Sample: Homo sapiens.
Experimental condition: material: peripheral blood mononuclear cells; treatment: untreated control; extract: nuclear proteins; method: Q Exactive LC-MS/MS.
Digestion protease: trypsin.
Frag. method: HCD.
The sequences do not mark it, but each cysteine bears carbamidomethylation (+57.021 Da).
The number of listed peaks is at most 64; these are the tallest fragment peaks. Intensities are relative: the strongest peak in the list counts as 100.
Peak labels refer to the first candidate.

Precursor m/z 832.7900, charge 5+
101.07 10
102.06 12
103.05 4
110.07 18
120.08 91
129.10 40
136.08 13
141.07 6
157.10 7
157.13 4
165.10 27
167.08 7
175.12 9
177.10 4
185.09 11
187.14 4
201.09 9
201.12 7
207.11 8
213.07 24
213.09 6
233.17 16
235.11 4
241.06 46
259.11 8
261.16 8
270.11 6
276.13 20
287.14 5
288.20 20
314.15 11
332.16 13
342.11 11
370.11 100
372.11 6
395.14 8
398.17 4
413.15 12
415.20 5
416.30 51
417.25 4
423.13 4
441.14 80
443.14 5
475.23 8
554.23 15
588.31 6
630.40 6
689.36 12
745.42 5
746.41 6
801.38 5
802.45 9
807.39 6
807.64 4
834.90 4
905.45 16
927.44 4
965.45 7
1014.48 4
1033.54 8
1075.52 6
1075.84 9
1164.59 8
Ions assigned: y3 +IRK at 416.30, y5 +VD at 630.40, y6 +D at 745.42, y7 +C at 905.45, y8 +K at 1033.54, y9 +M at 1164.59, y1-H2O at 129.10, internal PSF-H2O at 314.15, internal PSF at 332.16, imm. Q at 101.07, imm. E at 102.06, imm. H at 110.07, imm. F at 120.08
Candidate peptides:
1) (+42.01)-CPEALFQPSFLGMESCGIHETTFNSIMKCDVDIRK (prob. 60%)
Measured neutral mass: 4158.914 Da